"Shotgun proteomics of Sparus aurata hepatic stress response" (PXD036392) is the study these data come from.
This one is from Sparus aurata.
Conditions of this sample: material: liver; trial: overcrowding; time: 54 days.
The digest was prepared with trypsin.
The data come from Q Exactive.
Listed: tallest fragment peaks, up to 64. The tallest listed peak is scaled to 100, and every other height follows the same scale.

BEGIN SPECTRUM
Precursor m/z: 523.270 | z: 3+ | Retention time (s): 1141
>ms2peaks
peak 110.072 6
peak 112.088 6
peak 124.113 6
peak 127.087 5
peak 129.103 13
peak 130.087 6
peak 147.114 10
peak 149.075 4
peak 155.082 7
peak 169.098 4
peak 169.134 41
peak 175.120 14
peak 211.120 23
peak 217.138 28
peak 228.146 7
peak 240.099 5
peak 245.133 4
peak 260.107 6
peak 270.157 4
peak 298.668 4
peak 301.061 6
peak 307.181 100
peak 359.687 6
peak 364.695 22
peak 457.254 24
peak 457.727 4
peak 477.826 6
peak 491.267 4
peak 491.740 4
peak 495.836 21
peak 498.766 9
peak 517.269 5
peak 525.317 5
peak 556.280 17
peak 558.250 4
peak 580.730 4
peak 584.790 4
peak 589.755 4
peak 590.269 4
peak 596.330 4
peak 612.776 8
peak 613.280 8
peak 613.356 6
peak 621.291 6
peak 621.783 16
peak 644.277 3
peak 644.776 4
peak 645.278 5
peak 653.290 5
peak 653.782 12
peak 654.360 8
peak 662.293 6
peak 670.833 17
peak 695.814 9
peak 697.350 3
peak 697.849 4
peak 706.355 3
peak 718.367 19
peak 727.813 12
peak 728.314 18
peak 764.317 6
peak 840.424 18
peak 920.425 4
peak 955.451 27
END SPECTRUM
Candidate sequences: {"ARPTVEADDGPQRR": "fairly high, 90%"}
Modifications: none
Theoretical neutral mass: 1566.7863 Da
Backbone bonds with an ion: 6 of 13
Protein match: Eukaryotic translation initiation factor 4B (EIF4B, A0A671XHA2)
Neutral mass: 1566.788 Da
Order not shown by the fragments: A1-R2, P3-V5, A7-D8, G10-R13
Explained peaks:
307.181 → y5(2+)
955.451 → b9
211.120 → b2-17
364.695 → y6(2+)
840.424 → b8
670.833 → y12(2+)
175.120 → y1
654.360 → b6
228.146 → b2
613.356 → y5
112.088 → imm. R-17
517.269 → p-18(3+)
525.317 → b5
298.668 → y5-17(2+)
457.727 → y8(2+)
697.849 → b13(2+) 13C
270.157 → y4-17(2+)
596.330 → y5-17
697.350 → b13(2+)